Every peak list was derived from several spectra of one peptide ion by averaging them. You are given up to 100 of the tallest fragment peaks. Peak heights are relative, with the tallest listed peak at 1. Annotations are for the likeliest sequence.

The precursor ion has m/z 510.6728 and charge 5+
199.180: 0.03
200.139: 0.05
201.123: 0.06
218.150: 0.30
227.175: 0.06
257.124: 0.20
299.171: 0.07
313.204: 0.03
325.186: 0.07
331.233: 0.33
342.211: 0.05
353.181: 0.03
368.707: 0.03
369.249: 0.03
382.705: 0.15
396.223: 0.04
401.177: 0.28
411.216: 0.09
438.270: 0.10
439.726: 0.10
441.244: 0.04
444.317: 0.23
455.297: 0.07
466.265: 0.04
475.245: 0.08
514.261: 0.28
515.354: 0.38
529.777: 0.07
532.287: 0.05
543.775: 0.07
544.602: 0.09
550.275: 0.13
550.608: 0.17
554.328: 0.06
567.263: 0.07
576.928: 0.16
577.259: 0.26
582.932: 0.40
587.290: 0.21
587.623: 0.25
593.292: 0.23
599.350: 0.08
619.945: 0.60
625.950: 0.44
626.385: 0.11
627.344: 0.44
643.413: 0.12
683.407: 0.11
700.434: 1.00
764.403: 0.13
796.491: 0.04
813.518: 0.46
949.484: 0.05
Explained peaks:
- y_2+, 218.150
- y_3+, 331.233
- y_4+, 444.317
- y_5+, 515.354
- y_6+, 643.413
- y_7+, 700.434
- y_8+, 813.518
- b_3+, 401.177
- b_4+, 514.261
- b_5+, 627.344
- b_6+, 764.403
- b_6++, 382.705
- b_7++, 411.216
- b_8++, 439.726
- b_9+, 949.484
- b_9++, 475.245
- y_2-H2O+, 200.139
- y_2-NH3+, 201.123
- y_6-NH3+, 626.385
- y_7-NH3+, 683.407
- y_7-NH3++, 342.211
- y_8-NH3+, 796.491
- a_5+, 599.350
- LL-CO internal, 199.180
- LL internal, 227.175
- GQA internal, 257.124
- LGQ internal, 299.171
- ALLA internal, 369.249
Possible peptides:
* REDLLHGGAH(+79.97)KTNQVLGQALLAK 0.99
Mods: phosphorylation on H10 | Calculated monoisotopic mass: 2548.3275 Da | Intensity explained: 59% | Backbone bonds with an ion: 14 of 22 | Organism: Escherichia coli | Order not fixed by the main ion series: R1-D3, H10-V15, A22-K23

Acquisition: The analysed material came from Escherichia coli. Fragmentation mode: HCD.